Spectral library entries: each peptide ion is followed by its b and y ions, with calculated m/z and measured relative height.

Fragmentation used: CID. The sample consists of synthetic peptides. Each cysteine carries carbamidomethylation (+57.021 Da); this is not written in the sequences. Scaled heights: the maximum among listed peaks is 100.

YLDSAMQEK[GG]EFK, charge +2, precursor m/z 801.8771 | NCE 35
277.155 : 14 [b2]
294.181 : 16 [y2]
392.182 : 22 [b3]
423.224 : 16 [y3]
479.214 : 7 [b4]
527.255 : 5 [y7^2+]
550.251 : 16 [b5]
562.774 : 6 [y8^2+]
590.769 : 2 [b9^2+]
606.290 : 20 [y9^2+]
655.290 : 12 [b10^2+]
663.803 : 100 [y10^2+]
665.362 : 47 [y4]
681.291 : 16 [b6]
720.345 : 10 [y11^2+]
728.824 : 2 [b11^2+]
794.404 : 33 [y5]
809.350 : 3 [b7]
922.463 : 57 [y6]
938.392 : 12 [b8]
1053.503 : 86 [y7]
1124.541 : 30 [y8]
1180.530 : 20 [b9]
1211.573 : 33 [y9]
1309.573 : 25 [b10]
1326.599 : 35 [y10]
1439.683 : 2 [y11]
1456.641 : 16 [b11]

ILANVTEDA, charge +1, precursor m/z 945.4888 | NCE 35
298.213 : 2 [b3]
412.255 : 7 [b4]
435.172 : 6 [y4]
511.324 : 45 [b5]
534.241 : 5 [y5]
612.372 : 19 [b6]
648.284 : 15 [y6]
719.321 : 19 [y7]
741.414 : 60 [b7]
832.405 : 3 [y8]
856.441 : 100 [b8]

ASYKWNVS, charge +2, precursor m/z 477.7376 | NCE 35
159.076 : 6 [b2]
205.118 : 7 [y2]
317.171 : 1 [y5^2+]
322.140 : 4 [b3]
375.682 : 9 [b6^2+]
398.703 : 7 [y6^2+]
425.216 : 100 [b7^2+]
442.219 : 6 [y7^2+]
450.235 : 15 [b4]
505.241 : 4 [y4]
633.336 : 5 [y5]
636.314 : 2 [b5]
750.357 : 31 [b6]
796.399 : 9 [y6]
849.425 : 39 [b7]

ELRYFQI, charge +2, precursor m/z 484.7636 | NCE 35
243.134 : 29 [b2]
260.160 : 24 [y2]
281.653 : 3 [b4^2+]
355.187 : 7 [b5^2+]
363.700 : 5 [y5^2+]
399.235 : 10 [b3]
407.229 : 14 [y3]
419.216 : 100 [b6^2+]
420.242 : 41 [y6^2+]
562.298 : 3 [b4]
570.292 : 3 [y4]
709.367 : 26 [b5]
726.393 : 10 [y5]
837.425 : 45 [b6]
839.477 : 2 [y6]

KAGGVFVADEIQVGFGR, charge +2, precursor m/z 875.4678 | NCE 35
257.161 : 3 [b3]
314.182 : 3 [b4]
379.209 : 6 [y3]
413.251 : 22 [b5]
423.229 : 3 [b9^2+]
436.230 : 24 [y4]
453.246 : 3 [y8^2+]
487.751 : 6 [b10^2+]
510.759 : 3 [y9^2+]
535.299 : 14 [y5]
544.293 : 8 [b11^2+]
546.278 : 3 [y10^2+]
560.319 : 15 [b6]
595.812 : 4 [y11^2+]
608.322 : 4 [b12^2+]
657.856 : 26 [b13^2+]
659.388 : 28 [b7]
663.357 : 31 [y6]
669.346 : 10 [y12^2+]
686.367 : 8 [b14^2+]
718.880 : 14 [y13^2+]
730.425 : 32 [b8]
747.391 : 17 [y14^2+]
759.901 : 15 [b15^2+]
775.902 : 15 [y15^2+]
776.441 : 39 [y7]
788.412 : 11 [b16^2+]
811.420 : 46 [y16^2+]
845.452 : 43 [b9]
905.484 : 50 [y8]
974.494 : 15 [b10]
1020.511 : 58 [y9]
1087.578 : 17 [b11]
1091.548 : 100 [y10]
1190.616 : 49 [y11]
1215.637 : 15 [b12]
1314.705 : 18 [b13]
1337.685 : 69 [y12]
1371.727 : 4 [b14]
1436.753 : 7 [y13]
1493.775 : 6 [y14]
1518.795 : 8 [b15]
1550.796 : 11 [y15]
1575.817 : 6 [b16]
1621.833 : 14 [y16]

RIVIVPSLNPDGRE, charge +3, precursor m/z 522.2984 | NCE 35
287.135 : 47 [y5^2+]
291.210 : 3 [b5^2+]
339.737 : 3 [b6^2+]
344.156 : 18 [y6^2+]
361.183 : 7 [y3]
369.261 : 1 [b3]
383.253 : 4 [b7^2+]
400.698 : 6 [y7^2+]
439.795 : 18 [b8^2+]
444.215 : 1 [y8^2+]
476.210 : 7 [y4]
482.345 : 15 [b4]
492.741 : 43 [y9^2+]
496.816 : 68 [b9^2+]
542.275 : 4 [y10^2+]
545.343 : 2 [b10^2+]
573.263 : 100 [y5]
581.413 : 89 [b5]
687.306 : 40 [y6]
709.417 : 8 [b13^2+]
765.498 : 14 [b7]
800.390 : 1 [y7]
878.582 : 14 [b8]
887.422 : 1 [y8]
984.474 : 3 [y9]
992.625 : 11 [b9]

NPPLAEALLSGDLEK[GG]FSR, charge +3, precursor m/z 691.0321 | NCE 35
212.103 : 1 [b2]
262.151 : 2 [y2]
326.182 : 1 [y4^2+]
390.704 : 1 [y5^2+]
409.219 : 5 [y3]
422.240 : 1 [b4]
447.246 : 5 [y6^2+]
504.759 : 2 [y7^2+]
533.270 : 3 [y8^2+]
576.786 : 10 [y9^2+]
622.320 : 1 [b6]
633.328 : 5 [y10^2+]
651.357 : 6 [y4]
725.388 : 5 [y12^2+]
780.400 : 8 [y5]
789.910 : 8 [y13^2+]
806.441 : 4 [b8]
825.428 : 20 [y14^2+]
881.970 : 6 [y15^2+]
893.484 : 3 [y6]
905.473 : 2 [b16^2+]
919.525 : 2 [b9]
930.497 : 100 [y16^2+]
979.023 : 2 [y17^2+]
1008.511 : 2 [y7]
1065.532 : 4 [y8]
1152.564 : 4 [y9]
1178.605 : 1 [b12]

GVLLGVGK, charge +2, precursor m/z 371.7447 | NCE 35
147.113 : 2 [y1]
157.097 : 26 [b2]
204.134 : 5 [y2]
270.181 : 24 [b3]
293.700 : 20 [y6^2+]
303.203 : 3 [y3]
343.234 : 9 [y7^2+]
360.224 : 40 [y4]
383.265 : 17 [b4]
440.287 : 3 [b5]
473.308 : 30 [y5]
539.355 : 7 [b6]
586.392 : 100 [y6]
596.377 : 2 [b7]

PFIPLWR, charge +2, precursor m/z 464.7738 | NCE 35
175.119 : 1 [y1]
245.128 : 54 [b2]
342.713 : 2 [y5^2+]
358.213 : 39 [b3]
361.198 : 1 [y2]
455.265 : 9 [b4]
571.335 : 100 [y4]
684.419 : 35 [y5]
754.429 : 1 [b6]
831.488 : 5 [y6]

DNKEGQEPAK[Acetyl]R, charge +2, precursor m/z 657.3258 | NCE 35
345.224 : 1 [y2]
358.172 : 3 [b3]
416.262 : 2 [y3]
485.217 : 2 [b9^2+]
487.215 : 13 [b4]
513.314 : 49 [y4]
542.791 : 28 [y9^2+]
544.236 : 3 [b5]
599.812 : 100 [y10^2+]
642.357 : 17 [y5]
672.295 : 3 [b6]
770.416 : 6 [y6]
801.337 : 13 [b7]
827.437 : 47 [y7]
956.480 : 32 [y8]
1084.575 : 1 [y9]
1139.533 : 4 [b10]

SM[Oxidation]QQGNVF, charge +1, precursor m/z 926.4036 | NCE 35
363.133 : 2 [b3]
491.192 : 5 [b4]
548.213 : 2 [b5]
564.278 : 6 [y5]
662.256 : 13 [b6]
692.336 : 10 [y6]
761.325 : 100 [b7]